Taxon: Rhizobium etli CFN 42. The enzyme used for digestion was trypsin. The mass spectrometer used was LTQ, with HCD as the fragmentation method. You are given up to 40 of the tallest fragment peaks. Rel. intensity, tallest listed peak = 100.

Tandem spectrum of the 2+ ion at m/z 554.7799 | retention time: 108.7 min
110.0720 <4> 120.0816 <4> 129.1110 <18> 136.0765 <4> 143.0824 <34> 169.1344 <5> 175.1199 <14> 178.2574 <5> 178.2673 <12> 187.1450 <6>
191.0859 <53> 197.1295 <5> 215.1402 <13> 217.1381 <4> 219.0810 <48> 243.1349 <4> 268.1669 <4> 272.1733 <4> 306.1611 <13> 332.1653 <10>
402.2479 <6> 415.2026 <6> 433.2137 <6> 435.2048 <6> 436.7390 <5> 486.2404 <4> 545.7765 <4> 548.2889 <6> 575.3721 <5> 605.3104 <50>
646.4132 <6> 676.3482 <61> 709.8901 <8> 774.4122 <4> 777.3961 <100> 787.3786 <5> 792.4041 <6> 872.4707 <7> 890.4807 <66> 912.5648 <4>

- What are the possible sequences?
  - SMLTAGLEMR: very high

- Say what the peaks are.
  y1 = 175.1199, int. LT-CO = 187.1450, a2 = 191.0859, int. LT-H2O = 197.1295, int. LT = 215.1402, b2 = 219.0810, int. LE = 243.1349, y2 = 306.1611, b3 = 332.1653, b4-H2O = 415.2026, b4 = 433.2137, y3 = 435.2048, y8-H2O^2 = 436.7390, b5-H2O = 486.2404, parent-H2O^2 = 545.7765, y4 = 548.2889, y5 = 605.3104, y6 = 676.3482, y7 = 777.3961, y8-H2O = 872.4707, y8 = 890.4807